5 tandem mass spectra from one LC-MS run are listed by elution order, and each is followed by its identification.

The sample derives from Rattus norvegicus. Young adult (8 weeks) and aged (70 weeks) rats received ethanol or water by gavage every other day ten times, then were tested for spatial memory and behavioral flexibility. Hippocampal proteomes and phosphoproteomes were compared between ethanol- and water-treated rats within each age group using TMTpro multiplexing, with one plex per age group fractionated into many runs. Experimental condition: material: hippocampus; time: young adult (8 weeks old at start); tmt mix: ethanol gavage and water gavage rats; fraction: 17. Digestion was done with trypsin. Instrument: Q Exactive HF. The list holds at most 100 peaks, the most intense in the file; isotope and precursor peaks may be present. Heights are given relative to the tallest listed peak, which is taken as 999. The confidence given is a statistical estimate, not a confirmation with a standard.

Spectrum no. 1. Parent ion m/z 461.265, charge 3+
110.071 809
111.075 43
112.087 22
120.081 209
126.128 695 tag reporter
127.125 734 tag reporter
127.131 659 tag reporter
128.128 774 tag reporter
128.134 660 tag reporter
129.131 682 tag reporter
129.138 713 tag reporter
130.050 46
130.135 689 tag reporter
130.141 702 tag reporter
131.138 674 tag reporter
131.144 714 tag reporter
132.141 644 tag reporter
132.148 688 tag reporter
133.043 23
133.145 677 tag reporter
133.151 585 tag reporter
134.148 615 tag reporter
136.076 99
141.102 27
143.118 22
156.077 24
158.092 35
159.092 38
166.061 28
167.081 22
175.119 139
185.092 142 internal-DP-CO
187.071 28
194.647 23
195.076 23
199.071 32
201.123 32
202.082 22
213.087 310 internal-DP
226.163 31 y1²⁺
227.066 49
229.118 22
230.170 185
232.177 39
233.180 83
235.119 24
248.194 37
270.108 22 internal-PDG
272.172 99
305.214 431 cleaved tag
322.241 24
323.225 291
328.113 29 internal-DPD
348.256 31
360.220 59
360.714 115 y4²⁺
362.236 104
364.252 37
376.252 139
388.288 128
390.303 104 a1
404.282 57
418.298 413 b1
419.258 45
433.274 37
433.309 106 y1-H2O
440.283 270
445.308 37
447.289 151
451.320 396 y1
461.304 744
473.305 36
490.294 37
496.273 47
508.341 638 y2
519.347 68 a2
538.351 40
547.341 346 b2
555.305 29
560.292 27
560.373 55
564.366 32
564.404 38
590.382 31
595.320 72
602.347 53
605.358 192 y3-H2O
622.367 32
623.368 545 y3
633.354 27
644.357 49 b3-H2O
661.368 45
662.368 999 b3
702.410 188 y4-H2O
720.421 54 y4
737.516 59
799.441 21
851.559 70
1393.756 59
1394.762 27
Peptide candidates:
* [TMTpro]-LEDPDGK[TMTpro] 99%
Share of listed intensity explained: 75%
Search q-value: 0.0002

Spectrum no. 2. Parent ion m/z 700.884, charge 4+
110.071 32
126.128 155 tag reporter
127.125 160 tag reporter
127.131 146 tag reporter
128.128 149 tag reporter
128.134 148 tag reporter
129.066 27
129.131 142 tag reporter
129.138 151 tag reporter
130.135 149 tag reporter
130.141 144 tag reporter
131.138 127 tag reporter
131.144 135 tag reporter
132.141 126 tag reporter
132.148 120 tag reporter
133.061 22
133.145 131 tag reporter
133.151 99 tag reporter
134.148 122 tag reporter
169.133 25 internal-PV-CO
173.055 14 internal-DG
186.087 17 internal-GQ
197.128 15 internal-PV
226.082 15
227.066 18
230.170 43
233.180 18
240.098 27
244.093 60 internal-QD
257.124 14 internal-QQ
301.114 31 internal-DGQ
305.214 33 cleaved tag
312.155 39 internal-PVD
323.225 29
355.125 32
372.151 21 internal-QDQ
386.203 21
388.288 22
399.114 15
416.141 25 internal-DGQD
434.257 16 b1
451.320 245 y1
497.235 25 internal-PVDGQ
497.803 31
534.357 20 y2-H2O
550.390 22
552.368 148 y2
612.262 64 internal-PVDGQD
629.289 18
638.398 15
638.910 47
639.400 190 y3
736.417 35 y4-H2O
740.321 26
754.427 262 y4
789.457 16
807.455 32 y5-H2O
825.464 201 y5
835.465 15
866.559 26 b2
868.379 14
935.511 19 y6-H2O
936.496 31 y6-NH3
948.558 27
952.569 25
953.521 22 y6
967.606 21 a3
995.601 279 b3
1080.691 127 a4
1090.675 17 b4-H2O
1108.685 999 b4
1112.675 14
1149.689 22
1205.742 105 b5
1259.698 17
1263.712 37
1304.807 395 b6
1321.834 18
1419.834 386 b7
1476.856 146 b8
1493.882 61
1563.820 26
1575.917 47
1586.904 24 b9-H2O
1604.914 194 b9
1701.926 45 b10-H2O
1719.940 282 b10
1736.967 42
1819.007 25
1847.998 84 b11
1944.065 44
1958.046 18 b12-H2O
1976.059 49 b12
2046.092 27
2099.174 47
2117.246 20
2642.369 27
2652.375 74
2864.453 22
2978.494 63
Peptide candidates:
* [TMTpro]-EK[TMTpro]EIPVDGQDQQADSTK[TMTpro] 99%
Share of listed intensity explained: 85%
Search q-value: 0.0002

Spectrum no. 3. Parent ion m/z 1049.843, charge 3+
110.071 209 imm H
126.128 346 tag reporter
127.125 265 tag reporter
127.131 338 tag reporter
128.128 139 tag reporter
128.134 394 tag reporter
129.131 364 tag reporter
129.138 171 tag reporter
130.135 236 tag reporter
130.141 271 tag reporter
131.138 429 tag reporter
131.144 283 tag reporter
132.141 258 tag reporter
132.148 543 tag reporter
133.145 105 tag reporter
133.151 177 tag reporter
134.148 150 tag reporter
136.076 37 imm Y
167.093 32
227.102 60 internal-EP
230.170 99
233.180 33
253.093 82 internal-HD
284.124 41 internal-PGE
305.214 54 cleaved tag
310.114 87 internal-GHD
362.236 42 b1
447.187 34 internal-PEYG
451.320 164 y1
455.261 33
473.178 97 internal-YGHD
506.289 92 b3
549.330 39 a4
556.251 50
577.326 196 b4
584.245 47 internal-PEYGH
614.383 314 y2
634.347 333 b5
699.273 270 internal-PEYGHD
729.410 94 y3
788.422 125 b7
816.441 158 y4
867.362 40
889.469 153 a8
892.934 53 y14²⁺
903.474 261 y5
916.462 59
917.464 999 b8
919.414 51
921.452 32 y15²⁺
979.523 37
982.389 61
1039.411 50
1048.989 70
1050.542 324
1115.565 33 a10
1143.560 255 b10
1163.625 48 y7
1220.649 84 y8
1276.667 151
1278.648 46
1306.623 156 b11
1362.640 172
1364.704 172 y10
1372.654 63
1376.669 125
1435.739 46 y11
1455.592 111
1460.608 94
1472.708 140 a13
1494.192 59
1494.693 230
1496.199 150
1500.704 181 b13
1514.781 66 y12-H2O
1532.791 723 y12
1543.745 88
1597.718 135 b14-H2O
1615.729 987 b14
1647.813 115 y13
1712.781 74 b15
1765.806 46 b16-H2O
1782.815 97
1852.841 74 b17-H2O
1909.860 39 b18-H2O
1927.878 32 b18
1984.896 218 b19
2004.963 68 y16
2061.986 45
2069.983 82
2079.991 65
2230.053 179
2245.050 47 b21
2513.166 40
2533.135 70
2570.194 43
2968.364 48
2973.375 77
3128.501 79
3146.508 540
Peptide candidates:
* [TMTpro]-GGSAGPGEPEYGHDPASGGIFSSDYK[TMTpro] 99%
Share of listed intensity explained: 77%
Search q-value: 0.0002

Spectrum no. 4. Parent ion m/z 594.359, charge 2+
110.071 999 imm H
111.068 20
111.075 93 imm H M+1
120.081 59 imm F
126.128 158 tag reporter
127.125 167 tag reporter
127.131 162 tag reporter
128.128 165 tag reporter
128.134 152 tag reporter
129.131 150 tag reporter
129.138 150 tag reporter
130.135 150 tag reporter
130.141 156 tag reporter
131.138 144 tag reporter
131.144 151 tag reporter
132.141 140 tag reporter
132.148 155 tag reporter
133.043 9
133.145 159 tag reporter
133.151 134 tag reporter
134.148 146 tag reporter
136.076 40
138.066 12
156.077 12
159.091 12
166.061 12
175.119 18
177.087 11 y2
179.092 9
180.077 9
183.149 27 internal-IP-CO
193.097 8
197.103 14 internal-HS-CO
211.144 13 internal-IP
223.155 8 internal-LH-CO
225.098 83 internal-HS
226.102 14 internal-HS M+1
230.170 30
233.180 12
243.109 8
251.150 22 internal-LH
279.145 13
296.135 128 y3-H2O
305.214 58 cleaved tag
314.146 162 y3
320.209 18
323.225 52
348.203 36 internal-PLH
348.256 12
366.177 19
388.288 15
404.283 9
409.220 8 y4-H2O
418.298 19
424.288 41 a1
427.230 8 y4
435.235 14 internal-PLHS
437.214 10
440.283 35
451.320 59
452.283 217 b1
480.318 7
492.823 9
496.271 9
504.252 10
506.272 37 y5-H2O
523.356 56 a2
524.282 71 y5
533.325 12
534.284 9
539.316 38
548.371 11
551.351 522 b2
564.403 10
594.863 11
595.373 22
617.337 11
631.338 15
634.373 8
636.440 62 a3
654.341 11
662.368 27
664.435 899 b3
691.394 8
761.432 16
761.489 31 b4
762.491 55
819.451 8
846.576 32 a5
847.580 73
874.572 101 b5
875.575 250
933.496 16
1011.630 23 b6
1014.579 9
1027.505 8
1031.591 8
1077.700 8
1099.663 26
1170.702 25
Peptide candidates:
* [TMTpro]-FVIPLHSA 99%
Share of listed intensity explained: 84%
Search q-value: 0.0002

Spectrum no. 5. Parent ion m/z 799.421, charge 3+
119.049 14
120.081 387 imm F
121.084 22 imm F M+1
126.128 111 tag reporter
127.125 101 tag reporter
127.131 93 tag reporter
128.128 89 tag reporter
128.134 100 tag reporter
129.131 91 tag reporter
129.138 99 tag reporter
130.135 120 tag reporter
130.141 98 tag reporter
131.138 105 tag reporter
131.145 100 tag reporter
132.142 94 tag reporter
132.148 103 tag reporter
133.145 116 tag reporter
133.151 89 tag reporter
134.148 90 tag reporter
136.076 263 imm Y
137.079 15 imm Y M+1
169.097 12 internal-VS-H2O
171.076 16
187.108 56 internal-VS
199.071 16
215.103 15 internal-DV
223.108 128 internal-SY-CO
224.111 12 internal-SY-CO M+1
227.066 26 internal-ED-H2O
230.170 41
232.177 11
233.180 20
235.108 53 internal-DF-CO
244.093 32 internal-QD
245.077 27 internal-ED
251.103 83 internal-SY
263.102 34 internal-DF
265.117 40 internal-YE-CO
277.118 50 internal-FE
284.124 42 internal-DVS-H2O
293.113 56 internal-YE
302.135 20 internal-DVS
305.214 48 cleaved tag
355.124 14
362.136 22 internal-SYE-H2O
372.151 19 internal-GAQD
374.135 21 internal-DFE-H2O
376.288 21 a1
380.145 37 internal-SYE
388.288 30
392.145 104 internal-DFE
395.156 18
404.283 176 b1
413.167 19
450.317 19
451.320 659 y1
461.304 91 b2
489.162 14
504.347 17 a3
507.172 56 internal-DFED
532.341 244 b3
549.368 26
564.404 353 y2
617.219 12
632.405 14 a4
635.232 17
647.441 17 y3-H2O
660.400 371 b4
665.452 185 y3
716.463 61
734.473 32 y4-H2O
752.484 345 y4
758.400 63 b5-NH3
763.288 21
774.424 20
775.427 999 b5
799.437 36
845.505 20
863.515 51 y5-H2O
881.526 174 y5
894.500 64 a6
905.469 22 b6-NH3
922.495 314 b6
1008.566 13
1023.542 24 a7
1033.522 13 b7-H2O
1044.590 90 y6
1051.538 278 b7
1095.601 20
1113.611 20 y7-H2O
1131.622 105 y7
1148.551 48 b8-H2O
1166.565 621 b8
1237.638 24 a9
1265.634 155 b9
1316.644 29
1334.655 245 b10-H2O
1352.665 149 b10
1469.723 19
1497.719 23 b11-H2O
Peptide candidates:
* [TMTpro]-VGAQDFEDVSYESTLK[TMTpro] 99%
Share of listed intensity explained: 95%
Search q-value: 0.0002